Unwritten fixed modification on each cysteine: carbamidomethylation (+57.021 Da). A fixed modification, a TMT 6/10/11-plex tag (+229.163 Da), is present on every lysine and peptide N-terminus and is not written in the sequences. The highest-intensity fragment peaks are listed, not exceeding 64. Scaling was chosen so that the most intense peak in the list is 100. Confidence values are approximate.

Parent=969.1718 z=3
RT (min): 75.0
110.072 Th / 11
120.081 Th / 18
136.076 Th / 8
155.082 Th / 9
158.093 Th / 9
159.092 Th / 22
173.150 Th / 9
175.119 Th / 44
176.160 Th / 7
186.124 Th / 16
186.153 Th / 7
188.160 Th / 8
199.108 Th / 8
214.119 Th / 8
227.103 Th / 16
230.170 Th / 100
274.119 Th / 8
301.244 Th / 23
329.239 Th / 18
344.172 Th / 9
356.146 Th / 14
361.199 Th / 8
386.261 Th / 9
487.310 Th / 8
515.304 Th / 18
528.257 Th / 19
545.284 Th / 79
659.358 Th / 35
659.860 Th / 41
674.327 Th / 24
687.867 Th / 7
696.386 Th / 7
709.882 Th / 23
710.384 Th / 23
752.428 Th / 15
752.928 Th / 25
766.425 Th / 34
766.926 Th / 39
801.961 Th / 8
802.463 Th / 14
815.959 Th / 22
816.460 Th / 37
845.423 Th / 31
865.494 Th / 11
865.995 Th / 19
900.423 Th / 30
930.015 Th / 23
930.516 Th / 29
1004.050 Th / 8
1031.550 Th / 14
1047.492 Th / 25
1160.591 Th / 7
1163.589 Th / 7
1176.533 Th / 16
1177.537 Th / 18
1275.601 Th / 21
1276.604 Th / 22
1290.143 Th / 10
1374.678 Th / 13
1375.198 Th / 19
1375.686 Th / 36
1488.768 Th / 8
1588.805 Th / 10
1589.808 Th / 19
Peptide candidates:
- VGESQDKDTLVVEFPEEPSWR, secure
Elemental formula: C124[13C]8H203N29[15N]2O42
Theoretical neutral mass: 2904.4911 Da
Error: +0.9 ppm
Matched intensity: 77%
Cleavages seen: 15 of 20
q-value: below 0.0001
Order not fixed by the main ion series: S4-D6, K7-D8, P15-E16, P18-S19
Labelled peaks: immonium F 120.081, y1-NH3 158.093, immonium W 159.092, y1 175.119, PE-CO internal 199.108, PE internal 227.103, tag ion 230.170, SW internal 274.119, a1 301.244, b1 329.239, y2-NH3 344.172, PEE internal 356.146, y2 361.199, b2 386.261, a3 487.310, b3 515.304, y4-NH3 528.257, y4 545.284, b8 2+ 659.358, b8 2+ isotope 659.860, y5 674.327, b9 2+ 709.882, b9 2+ isotope 710.384, b10 2+ 766.425, b10 2+ isotope 766.926, b11 2+ 815.959, b11 2+ isotope 816.460, b6 845.423, b12 2+ 865.494, b12 2+ isotope 865.995, y7 900.423, b13 2+ 930.015, b13 2+ isotope 930.516, y8 1047.492, y9 1176.533, y9 isotope 1177.537, y10 1275.601, y10 isotope 1276.604, y11 1374.678, y13 1588.805

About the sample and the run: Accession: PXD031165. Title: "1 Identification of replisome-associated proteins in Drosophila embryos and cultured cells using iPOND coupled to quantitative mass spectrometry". Material from Drosophila melanogaster was analysed. Sample conditions: extract: iPOND streptavidin pull-down of EdU-labelled nascent chromatin; multiplexed conditions: EdU pulse and thymidine chase replicates. Peptides were produced with trypsin as the protease. The spectra were recorded with HCD fragmentation.